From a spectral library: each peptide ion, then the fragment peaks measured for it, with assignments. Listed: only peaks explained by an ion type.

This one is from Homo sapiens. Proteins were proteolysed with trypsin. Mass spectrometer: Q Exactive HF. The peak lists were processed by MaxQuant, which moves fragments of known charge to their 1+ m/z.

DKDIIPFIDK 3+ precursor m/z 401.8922
(147.113) 48.9 <y1>; (244.130) 20.2 <b2>
(262.140) 59.0 <y2>; (359.156) 50.5 <b3>
(375.224) 41.5 <y3>; (454.226) 19.8 <b4-H2O>
(472.238) 100.0 <b4>; (522.289) 21.0 <y4>
(619.343) 45.4 <y5>
Conf.: confident

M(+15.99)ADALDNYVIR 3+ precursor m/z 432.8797
(175.118) 81.3 <y1>; (191.083) 14.2 <a2>
(219.080) 28.3 <b2>; (229.119) 13.8 <internal LD>
(271.176) 13.1 <y2-NH3>; (288.202) 100.0 <y2>
(334.105) 33.0 <b3>; (341.143) 20.6 <b4-CH4SO>
(387.273) 83.7 <y3>; (405.144) 35.4 <b4>
(550.334) 13.9 <y4>; (664.369) 20.5 <y5>
Conf.: confident

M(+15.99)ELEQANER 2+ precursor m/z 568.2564
(175.119) 79.0 <y1>; (249.089) 27.4 <a2>
(259.074) 25.0 <b2-H2O>; (277.085) 34.9 <b2>
(418.201) 16.3 <y3>; (489.240) 34.7 <y4>
(600.273) 22.9 <y5-NH3>; (617.294) 47.8 <y5>
(746.345) 100.0 <y6>; (842.401) 22.1 <y7-NH3>
(859.423) 66.4 <y7>
Conf.: confident

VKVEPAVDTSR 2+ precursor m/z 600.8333
(169.097) 17.2 <internal PA>; (175.119) 28.0 <y1>
(189.087) 7.7 <internal TS>; (228.171) 20.7 <b2>
(229.118) 6.4 <internal VE>; (268.167) 19.7 <b5-H2O++>
(327.238) 10.9 <b3>; (339.201) 7.1 <internal KVE-H2O>
(357.213) 9.5 <internal KVE>; (363.200) 17.7 <y3>
(648.335) 9.5 <y6>; (745.383) 100.0 <y7>
(856.415) 11.5 <y8-H2O>; (874.422) 36.0 <y8>
(973.490) 79.3 <y9>
Conf.: confident

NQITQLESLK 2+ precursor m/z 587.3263
(147.112) 53.4 <y1>; (201.122) 27.7 <internal SL>
(215.139) 19.8 <internal IT>; (226.081) 48.7 <b2-NH3>
(230.113) 24.7 <internal TQ>; (243.109) 100.0 <b2>
(260.199) 14.6 <y2>; (347.226) 28.9 <y3>
(476.267) 22.2 <y4>; (589.351) 38.1 <y5>
(717.407) 15.7 <y6>; (818.466) 70.4 <y7>
(931.532) 40.3 <y8>
Conf.: confident